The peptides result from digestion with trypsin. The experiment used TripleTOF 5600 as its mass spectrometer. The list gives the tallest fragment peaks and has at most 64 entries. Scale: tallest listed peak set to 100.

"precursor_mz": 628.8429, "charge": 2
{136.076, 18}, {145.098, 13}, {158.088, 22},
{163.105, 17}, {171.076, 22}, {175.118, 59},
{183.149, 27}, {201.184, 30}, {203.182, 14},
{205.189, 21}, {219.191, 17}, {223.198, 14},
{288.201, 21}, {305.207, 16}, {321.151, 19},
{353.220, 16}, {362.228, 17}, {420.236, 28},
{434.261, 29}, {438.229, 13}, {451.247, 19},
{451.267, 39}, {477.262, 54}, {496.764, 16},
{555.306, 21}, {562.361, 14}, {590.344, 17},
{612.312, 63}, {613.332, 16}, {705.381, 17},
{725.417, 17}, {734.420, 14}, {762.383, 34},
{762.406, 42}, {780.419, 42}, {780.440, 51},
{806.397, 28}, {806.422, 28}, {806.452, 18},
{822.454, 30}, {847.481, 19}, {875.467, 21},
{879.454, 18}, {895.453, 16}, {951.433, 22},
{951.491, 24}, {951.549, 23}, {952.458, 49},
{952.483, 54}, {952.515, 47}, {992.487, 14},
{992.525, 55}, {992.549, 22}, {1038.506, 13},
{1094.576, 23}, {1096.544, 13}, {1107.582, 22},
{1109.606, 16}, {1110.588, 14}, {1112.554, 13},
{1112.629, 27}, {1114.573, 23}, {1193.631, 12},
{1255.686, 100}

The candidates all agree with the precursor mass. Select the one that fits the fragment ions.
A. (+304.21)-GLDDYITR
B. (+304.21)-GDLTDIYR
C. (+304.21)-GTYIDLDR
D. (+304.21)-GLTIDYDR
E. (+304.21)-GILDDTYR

Choose B, (+304.21)-GDLTDIYR. Matching b and y ions: 5 for A, 8 for B, 3 for C, 3 for D and 3 for E.

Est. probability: 95%
Peak labels: 175.12 y1, 451.27 y3, 780.42 y6, 895.45 y7, 362.23 b1, 477.26 b2, 590.34 b3, 806.42 b5, 321.15 y2-NH3, 762.41 y6-H2O, 136.08 imm. Y